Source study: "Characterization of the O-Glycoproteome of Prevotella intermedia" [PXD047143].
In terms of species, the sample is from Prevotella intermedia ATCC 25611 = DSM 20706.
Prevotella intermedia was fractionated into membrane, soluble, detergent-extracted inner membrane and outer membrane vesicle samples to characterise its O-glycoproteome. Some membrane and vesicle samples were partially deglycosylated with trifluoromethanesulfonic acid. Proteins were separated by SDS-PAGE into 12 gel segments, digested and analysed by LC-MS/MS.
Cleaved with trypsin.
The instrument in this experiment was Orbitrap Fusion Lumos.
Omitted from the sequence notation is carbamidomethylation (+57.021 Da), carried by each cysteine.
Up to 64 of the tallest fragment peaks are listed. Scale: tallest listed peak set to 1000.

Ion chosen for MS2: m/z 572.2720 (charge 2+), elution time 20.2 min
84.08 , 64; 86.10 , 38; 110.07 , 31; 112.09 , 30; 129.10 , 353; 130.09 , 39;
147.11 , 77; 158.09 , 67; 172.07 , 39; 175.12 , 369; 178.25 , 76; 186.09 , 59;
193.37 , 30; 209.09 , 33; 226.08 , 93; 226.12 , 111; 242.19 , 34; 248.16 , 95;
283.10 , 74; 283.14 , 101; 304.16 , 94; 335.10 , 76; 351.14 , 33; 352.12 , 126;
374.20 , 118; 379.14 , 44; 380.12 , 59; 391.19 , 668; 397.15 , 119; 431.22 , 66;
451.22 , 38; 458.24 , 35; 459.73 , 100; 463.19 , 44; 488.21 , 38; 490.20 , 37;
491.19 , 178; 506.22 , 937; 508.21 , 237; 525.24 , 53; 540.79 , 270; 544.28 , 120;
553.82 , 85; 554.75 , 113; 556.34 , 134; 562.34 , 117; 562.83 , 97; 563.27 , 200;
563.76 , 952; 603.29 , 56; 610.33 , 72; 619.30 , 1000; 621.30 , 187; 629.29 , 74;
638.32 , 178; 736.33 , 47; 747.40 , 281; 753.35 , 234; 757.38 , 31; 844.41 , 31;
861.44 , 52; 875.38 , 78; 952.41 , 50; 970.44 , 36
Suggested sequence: [-18.0106]-ENGNKLDSER
Confidence: moderate, 70%
Neutral mass: 1142.529 Da
Peaks accounted for:
84.08 , 64 = imm(K-NH3); 86.10 , 38 = imm(L/I); 110.07 , 31 = unassigned; 112.09 , 30 = imm(R-NH3); 129.10 , 353 = unassigned; 130.09 , 39 = unassigned;
147.11 , 77 = unassigned; 158.09 , 67 = y1-NH3; 172.07 , 39 = int. NG; 175.12 , 369 = y1; 178.25 , 76 = unassigned; 186.09 , 59 = unassigned;
193.37 , 30 = unassigned; 209.09 , 33 = unassigned; 226.08 , 93 = b2; 226.12 , 111 = unassigned; 242.19 , 34 = int. KL; 248.16 , 95 = unassigned;
283.10 , 74 = b3; 283.14 , 101 = unassigned; 304.16 , 94 = y2; 335.10 , 76 = unassigned; 351.14 , 33 = unassigned; 352.12 , 126 = unassigned;
374.20 , 118 = y6²⁺; 379.14 , 44 = b4-H2O; 380.12 , 59 = b4-NH3; 391.19 , 668 = y3; 397.15 , 119 = b4; 431.22 , 66 = y7²⁺;
451.22 , 38 = y8-NH3²⁺; 458.24 , 35 = unassigned; 459.73 , 100 = y8²⁺; 463.19 , 44 = unassigned; 488.21 , 38 = y4-H2O; 490.20 , 37 = unassigned;
491.19 , 178 = unassigned; 506.22 , 937 = y4; 508.21 , 237 = b5-NH3; 525.24 , 53 = b5; 540.79 , 270 = unassigned; 544.28 , 120 = unassigned;
553.82 , 85 = unassigned; 554.75 , 113 = unassigned; 556.34 , 134 = unassigned; 562.34 , 117 = unassigned; 562.83 , 97 = unassigned; 563.27 , 200 = precursor-H2O²⁺;
563.76 , 952 = precursor-NH3²⁺; 603.29 , 56 = unassigned; 610.33 , 72 = a6; 619.30 , 1000 = y5; 621.30 , 187 = b6-NH3; 629.29 , 74 = unassigned;
638.32 , 178 = b6; 736.33 , 47 = b7-NH3; 747.40 , 281 = y6; 753.35 , 234 = b7; 757.38 , 31 = unassigned; 844.41 , 31 = y7-NH3;
861.44 , 52 = y7; 875.38 , 78 = unassigned; 952.41 , 50 = unassigned; 970.44 , 36 = unassigned